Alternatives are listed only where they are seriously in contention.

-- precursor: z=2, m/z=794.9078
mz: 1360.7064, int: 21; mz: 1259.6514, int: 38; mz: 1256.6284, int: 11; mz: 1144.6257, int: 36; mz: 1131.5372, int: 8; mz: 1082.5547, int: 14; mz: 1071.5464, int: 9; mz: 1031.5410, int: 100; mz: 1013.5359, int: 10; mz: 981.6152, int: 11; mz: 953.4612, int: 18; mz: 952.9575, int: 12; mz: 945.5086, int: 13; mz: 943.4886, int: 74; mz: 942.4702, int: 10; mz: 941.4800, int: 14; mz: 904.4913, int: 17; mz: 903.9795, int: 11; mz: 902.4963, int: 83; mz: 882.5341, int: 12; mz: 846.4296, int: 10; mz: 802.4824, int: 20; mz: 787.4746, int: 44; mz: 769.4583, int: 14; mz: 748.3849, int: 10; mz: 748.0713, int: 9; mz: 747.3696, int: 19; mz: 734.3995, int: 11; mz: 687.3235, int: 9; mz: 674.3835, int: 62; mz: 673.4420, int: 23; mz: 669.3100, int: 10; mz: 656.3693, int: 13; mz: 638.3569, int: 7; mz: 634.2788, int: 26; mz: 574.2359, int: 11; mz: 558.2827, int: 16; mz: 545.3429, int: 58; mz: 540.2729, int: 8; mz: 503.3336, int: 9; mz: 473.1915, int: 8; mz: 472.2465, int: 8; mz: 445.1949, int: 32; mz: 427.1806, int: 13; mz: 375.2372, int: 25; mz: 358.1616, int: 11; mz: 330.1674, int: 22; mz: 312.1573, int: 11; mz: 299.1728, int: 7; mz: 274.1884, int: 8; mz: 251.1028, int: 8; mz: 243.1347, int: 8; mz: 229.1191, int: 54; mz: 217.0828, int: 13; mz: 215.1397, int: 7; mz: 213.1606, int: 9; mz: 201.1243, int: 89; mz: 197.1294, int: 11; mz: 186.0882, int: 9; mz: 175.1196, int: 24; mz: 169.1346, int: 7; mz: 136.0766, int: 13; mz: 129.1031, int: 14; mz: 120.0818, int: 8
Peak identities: 175.1196: y1, 274.1884: y2, 375.2372: y3, 545.3429: y5, 674.3835: y6, 787.4746: y7, 902.4963: y8, 1031.5410: y9, 1144.6257: y10, 1259.6514: y11, 1360.7064: y12, 229.1191: b2, 330.1674: b3, 445.1949: b4, 558.2827: b5, 687.3235: b6, 656.3693: y6-H2O, 769.4583: y7-H2O, 1013.5359: y9-H2O, 312.1573: b3-H2O, 427.1806: b4-H2O, 540.2729: b5-H2O, 669.3100: b6-H2O, 201.1243: a2, 197.1294: int. LT-H2O, 215.1397: int. LT, 217.0828: int. TD, 243.1347: int. LE, 358.1616: int. DLE, 473.1915: int. DLED
Match: DLTDLEDIEGLTVR [99%]
Mods: none | Elemental formula: C67H113N17O27 | Precursor mass error: +1.2 ppm | Bonds covered: 11 of 13 | Protein match: E3 ubiquitin-protein ligase rififylin (RFFL, Q8WZ73) | Residues whose order the peaks leave open: D1-L2, G10-L11

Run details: The sample derives from Homo sapiens. Fragmentation = HCD.